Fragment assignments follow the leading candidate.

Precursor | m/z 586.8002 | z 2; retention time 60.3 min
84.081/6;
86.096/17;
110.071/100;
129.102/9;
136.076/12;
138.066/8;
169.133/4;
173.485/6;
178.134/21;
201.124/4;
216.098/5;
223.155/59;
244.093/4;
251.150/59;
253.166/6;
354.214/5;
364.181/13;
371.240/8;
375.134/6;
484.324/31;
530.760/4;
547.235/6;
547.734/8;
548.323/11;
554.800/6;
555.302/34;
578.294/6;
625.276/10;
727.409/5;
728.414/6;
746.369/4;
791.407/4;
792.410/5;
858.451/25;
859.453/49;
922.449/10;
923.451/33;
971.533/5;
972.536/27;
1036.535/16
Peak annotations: 86.10 imm(L/I), 110.07 imm(H), 216.10 QD-CO internal, 223.16 a2, 244.09 QD internal, 251.15 b2, 364.18 b3-H2O, 371.24 y3-CH4SO, 375.13 MQD internal, 484.32 y4-CH4SO, 548.32 y4, 554.80 parent-CH4SO²⁺, 625.28 b5, 727.41 y6-CH4SO, 791.41 y6, 858.45 y7-CH4SO, 922.45 y7, 971.53 y8-CH4SO
Interpretation: HLMQDLRM[+15.9949]L - 0.90
Mods: oxidation on M8
Chemical formula: C49H85N15O14S2
Monoisotopic mass: 1171.5842 Da
Precursor error: +1.4 ppm
Intensity explained: 58%
Backbone bonds with an ion: 3 of 8
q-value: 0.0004
Protein match: Ribosome biogenesis protein BRX1 homolog (BRIX1, Q8TDN6)
Residues: 76-84
Residues whose order the peaks leave open: H1-L2, Q4-D5, L6-L9

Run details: Material from Homo sapiens was analysed. Conditions of this sample: run type: fraction series; strain: SK-N-MC expressing HLA-A*02:01; material: cells; health: Ewing sarcoma; treatment: interferon gamma; dose: 100 IU/mL; time: 24 h; extract: HLA class I peptides (bb7.2 immunoprecipitation); fraction: 7. Which protease was used? None; the peptides were measured undigested. Instrument: Orbitrap Fusion; fragmentation: HCD.